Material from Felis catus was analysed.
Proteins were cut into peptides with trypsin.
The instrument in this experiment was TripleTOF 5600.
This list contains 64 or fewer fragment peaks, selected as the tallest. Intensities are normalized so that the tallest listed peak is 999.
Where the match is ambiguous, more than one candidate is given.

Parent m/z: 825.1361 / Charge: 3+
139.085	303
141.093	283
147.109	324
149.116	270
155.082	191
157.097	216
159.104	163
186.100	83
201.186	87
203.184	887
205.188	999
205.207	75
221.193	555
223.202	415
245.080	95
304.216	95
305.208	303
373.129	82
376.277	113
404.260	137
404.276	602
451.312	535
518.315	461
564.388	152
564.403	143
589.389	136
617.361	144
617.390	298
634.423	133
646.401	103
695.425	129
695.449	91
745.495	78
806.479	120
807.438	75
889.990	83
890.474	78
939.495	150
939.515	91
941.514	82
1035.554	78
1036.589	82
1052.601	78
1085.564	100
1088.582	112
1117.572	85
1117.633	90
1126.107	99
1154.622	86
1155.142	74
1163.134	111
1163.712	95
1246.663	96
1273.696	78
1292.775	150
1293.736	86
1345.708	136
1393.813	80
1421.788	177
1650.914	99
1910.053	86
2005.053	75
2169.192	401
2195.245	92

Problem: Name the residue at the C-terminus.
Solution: K, that is, lysine.

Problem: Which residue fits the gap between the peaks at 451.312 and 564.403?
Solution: With a residue mass of 113.084, leucine or isoleucine (L/I) matches the gap of 113.091.

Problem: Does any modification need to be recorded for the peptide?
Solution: Yes: an iTRAQ 8-plex tag on the N-terminus, an iTRAQ 8-plex tag on K4 and an iTRAQ 8-plex tag on K13.

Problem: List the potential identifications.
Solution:
1. [+304.2054]-VNVK[+304.2054]NEEIDEMLK[+304.2054]: 99%

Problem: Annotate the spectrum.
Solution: b1 = 404.276; y1 = 451.312; b2 = 518.315; y2 = 564.403; a3 = 589.389; b3 = 617.390; y3 = 695.449; y4-H2O = 806.479; b10^2+ = 889.990; y5 = 939.515; y12^2+ = 1035.554; y6 = 1052.601; b6 = 1292.775; b12-H2O = 2005.053

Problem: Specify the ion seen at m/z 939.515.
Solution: Peak at m/z 939.515, assigned y5: the last 5 residues (DEMLK), charge 1+.

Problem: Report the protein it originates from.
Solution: Myosin light chain 2 (A0ABI7XUC6), residues 84 to 96 (shared; other genes: 2).

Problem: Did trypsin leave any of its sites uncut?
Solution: The sequence shows 1: after K4.